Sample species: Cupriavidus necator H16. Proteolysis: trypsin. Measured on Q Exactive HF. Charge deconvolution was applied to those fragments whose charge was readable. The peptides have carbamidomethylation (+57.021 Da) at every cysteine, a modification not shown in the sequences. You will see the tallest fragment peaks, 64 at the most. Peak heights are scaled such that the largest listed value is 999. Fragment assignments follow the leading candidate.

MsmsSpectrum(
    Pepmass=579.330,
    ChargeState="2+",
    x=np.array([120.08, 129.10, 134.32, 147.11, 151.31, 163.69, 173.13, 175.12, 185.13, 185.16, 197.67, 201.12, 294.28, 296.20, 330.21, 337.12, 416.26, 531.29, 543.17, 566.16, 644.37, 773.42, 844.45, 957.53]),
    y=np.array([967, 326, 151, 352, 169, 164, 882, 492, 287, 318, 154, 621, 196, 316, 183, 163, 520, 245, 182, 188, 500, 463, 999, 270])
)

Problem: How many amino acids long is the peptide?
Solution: It contains 11 residues.

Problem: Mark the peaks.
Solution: a2 at 173.13 | y1 at 175.12 | int IA at 185.13 | b2 at 201.12 | b3-H2O at 296.20 | y4 at 416.26 | y5 at 531.29 | y6 at 644.37 | y7 at 773.42 | y8 at 844.45 | y9 at 957.53

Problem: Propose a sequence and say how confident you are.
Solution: LSIAELDAAVR
Chance of being right: 0.99